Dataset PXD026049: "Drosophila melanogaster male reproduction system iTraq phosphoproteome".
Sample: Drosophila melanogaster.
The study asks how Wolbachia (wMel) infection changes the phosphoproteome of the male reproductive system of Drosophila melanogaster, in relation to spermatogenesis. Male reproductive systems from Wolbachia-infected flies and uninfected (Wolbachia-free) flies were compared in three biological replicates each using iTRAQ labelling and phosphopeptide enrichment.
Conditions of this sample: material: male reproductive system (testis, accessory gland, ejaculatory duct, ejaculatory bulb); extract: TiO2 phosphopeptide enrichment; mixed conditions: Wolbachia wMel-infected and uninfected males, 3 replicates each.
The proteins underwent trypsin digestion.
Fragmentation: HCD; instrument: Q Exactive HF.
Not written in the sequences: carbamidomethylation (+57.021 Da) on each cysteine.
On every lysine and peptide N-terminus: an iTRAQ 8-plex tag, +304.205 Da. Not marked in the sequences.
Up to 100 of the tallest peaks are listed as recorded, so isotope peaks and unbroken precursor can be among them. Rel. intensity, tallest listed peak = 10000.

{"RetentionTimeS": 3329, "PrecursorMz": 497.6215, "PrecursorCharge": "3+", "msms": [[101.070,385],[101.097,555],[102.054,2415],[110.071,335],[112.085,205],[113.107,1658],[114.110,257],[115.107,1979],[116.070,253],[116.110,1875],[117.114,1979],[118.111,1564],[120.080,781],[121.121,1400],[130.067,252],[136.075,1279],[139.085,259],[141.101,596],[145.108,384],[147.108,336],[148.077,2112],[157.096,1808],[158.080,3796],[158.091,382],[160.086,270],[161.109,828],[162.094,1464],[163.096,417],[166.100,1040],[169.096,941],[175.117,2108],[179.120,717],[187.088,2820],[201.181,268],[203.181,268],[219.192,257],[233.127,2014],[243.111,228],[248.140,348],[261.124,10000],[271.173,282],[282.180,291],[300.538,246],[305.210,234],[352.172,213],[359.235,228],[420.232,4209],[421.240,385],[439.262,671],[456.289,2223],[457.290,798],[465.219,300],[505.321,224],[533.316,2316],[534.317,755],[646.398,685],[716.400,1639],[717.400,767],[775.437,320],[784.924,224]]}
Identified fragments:
175.12 → y1
359.24 → y3
456.29 → y4
716.40 → y6
420.23 → b1
533.32 → b2
646.40 → b3
775.44 → b4
158.09 → y1-NH3
271.17 → y2-NH3
439.26 → y4-NH3
505.32 → a2
282.18 → internal-PAL
102.05 → Imm-E
112.09 → Imm-R-NH3
136.08 → Imm-Y
305.21 → whole tag
113.11 → reporter ion
114.11 → reporter ion
115.11 → reporter ion
116.11 → reporter ion
117.11 → reporter ion
118.11 → reporter ion
121.12 → reporter ion
421.24 → b1 13C
457.29 → y4 13C
534.32 → b2 13C
717.40 → y6 13C
Candidate: DLLEPYPALR [very high]
Modified residues: only the fixed ones; Formula: C62[13C]7H111N16[15N]O19; Theoretical neutral mass: 1489.8447 Da; Cleavages seen: 7 of 9; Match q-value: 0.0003; Source protein: Glutathione S-transferase S1 (GstS1, P41043); Organism: Drosophila melanogaster; Observed mass: 1489.843 Da; Order not shown by the fragments: P5-Y6, A8-L9